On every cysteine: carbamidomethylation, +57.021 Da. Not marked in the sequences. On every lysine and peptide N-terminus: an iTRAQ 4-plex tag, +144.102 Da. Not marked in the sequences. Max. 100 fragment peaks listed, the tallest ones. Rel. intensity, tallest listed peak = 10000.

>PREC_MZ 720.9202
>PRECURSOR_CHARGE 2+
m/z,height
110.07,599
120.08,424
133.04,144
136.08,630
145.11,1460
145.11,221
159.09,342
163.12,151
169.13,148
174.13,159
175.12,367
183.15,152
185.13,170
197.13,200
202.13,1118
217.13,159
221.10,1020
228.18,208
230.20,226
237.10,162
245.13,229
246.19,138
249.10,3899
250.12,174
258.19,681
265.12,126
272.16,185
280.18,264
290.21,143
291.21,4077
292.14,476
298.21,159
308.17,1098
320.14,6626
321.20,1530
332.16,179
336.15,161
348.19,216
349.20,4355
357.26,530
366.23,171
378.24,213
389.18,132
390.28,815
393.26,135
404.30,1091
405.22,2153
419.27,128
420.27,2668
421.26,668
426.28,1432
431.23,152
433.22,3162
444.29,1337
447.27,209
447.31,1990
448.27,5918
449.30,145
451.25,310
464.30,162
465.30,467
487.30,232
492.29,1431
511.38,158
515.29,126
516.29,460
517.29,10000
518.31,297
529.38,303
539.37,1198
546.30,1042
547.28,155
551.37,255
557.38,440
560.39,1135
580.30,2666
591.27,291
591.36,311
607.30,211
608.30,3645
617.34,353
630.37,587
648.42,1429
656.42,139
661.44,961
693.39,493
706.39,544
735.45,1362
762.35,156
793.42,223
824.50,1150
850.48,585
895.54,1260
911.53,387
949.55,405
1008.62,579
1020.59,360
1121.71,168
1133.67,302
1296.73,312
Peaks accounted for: 291.21 [y1+ +K], 404.30 [y2+ +L], 551.37 [y3+ +F], 648.42 [y4+ +P], 735.45 [y5+ +S], 850.48 [y6+ +D], 949.55 [y7+ +V], 1020.59 [y8+ +A], 1133.67 [y9+ +L], 308.17 [b1+ +Y], 421.26 [b2+ +L], 492.29 [b3+ +A], 591.36 [b4+ +V], 706.39 [b5+ +D], 793.42 [b6+ +S], 280.18 [a1+], 393.26 [a2+], 464.30 [a3+], 120.08 [imm(F)], 136.08 [imm(Y)], 145.11 [intact tag]
Best candidate: YLAVDSPFLK
Match confidence: confident
Mods: only the fixed ones | Elemental formula: C64[13C]6H109N13[15N]2O17 | Monoisotopic mass: 1439.8268 Da | Precursor error: -0.7 ppm | Intensity explained: 19% | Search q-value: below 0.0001 | Protein: Carnitine O-palmitoyltransferase 1, liver isoform (Cpt1a, P97742) | Precursor neutral mass: 1439.826 Da | Residues the ladder does not order: none

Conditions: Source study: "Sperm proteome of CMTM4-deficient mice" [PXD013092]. The sample derives from Mus musculus. The protease here was trypsin. MS instrument: Q Exactive.